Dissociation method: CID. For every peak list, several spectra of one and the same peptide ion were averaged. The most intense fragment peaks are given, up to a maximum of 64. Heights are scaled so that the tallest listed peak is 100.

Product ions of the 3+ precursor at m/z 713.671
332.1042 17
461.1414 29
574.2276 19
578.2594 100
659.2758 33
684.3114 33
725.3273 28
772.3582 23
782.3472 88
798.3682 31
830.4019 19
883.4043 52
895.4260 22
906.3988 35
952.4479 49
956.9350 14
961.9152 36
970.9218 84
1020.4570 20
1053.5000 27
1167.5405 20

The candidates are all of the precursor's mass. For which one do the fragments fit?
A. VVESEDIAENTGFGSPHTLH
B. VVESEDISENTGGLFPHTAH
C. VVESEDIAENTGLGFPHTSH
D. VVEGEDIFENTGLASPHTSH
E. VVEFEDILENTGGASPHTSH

Result: C, VVESEDIAENTGLGFPHTSH.

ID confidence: 99%
Peak identities:
ion	m/z
y5	578.2594
y7	782.3472
y18 2+	970.9218
y9	952.4479
y18-H2O 2+	961.9152
y17 2+	906.3988
b6	659.2758
y13 2+	684.3114
y15 2+	798.3682
int ESED	461.1414
y6	725.3273
y10	1053.5000
b7	772.3582
y8	895.4260
y19 2+	1020.4570
y11	1167.5405
int SED	332.1042